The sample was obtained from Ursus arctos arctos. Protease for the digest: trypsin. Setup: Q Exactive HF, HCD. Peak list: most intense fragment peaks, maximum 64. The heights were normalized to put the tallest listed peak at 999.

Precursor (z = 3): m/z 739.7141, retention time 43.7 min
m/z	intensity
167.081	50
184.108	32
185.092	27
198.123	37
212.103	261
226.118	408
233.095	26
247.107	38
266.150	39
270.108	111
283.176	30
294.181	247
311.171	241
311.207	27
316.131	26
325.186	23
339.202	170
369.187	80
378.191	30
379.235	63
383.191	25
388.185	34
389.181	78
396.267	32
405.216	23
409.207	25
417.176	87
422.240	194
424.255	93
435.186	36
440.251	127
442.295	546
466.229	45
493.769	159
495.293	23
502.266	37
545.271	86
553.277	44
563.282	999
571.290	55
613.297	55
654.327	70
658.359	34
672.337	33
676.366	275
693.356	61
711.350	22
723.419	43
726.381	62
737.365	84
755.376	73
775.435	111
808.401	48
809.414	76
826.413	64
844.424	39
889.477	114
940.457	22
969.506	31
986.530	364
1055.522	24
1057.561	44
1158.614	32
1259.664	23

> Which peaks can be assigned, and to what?
ion	m/z
y2	294.181
y3	409.207
y4	466.229
y5	563.282
y6	676.366
y7	775.435
y8	889.477
y9	986.530
y9^2+	493.769
y10	1057.561
y11	1158.614
y12	1259.664
b3	388.185
b5	613.297
b6	726.381
y5-H2O	545.271
y6-H2O	658.359
y9-NH3	969.506
b7-H2O	809.414
b8-H2O	940.457
a2	247.107
internal-PN-CO	184.108
internal-PQ-CO	198.123
internal-PN	212.103
internal-PQ	226.118
internal-TM	233.095
internal-PGD	270.108
internal-PNV	311.171
internal-LPQ	339.202
internal-LPGD	383.191
internal-PGDF	417.176
internal-PNVL	424.255
internal-PQLT	440.251
internal-YLPQ	502.266
internal-PQLTM	571.290
internal-PQLTMT	672.337

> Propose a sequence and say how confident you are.
- [Gln->pyro-Glu]-QYLPQLTMTTAPNVLPGDFK [confident, 99%]

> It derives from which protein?
Fibrinogen alpha chain (A0A452RFM8, Ursus americanus), residues 219 to 238; number of other genes with the same peptide: 2.

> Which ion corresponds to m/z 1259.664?
That's y12 at m/z 1259.664, in other words the last 12 residues (TTAPNVLPGDFK), charge 1+.

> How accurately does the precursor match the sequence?
A theoretical m/z of 739.7135 puts the error at +0.8 ppm.